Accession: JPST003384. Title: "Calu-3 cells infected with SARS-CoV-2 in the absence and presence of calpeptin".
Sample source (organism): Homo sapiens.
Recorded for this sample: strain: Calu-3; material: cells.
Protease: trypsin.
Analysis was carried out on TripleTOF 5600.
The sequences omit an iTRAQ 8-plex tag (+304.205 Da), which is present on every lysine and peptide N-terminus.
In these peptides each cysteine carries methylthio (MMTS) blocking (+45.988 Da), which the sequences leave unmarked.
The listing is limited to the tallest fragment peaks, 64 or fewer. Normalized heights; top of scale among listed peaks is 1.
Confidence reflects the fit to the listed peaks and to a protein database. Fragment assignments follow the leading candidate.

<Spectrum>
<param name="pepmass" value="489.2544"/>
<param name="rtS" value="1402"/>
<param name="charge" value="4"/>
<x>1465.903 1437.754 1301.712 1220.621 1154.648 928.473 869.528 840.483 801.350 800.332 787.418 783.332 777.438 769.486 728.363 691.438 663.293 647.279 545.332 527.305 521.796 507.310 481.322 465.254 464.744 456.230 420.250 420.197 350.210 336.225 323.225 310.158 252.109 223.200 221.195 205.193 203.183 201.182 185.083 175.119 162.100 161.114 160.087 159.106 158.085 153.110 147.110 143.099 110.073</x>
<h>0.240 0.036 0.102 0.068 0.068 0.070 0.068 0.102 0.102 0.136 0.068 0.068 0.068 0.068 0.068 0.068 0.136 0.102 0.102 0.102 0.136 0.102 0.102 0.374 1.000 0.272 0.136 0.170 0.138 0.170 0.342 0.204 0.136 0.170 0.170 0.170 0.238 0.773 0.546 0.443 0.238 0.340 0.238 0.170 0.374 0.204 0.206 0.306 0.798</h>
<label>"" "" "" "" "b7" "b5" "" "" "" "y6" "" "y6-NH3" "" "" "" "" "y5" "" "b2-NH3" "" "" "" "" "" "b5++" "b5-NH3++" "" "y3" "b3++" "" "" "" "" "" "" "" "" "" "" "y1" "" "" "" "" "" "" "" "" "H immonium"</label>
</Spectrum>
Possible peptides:
- RTHNDIIHNENMR (prob. 99%)
Mods: only the fixed ones
Chemical formula: C73[13C]7H132N29[15N]O25S
Calculated mass: 1952.9906 Da
Mass error: -1.1 ppm
Matched intensity: 32%
Backbone bonds with an ion: 6 of 12
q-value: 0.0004
From protein: Ezrin (EZR, P15311)
Position in protein: 547-559
Order not fixed by the main ion series: R1-H3, N4-D5, N9-E10, N11-M12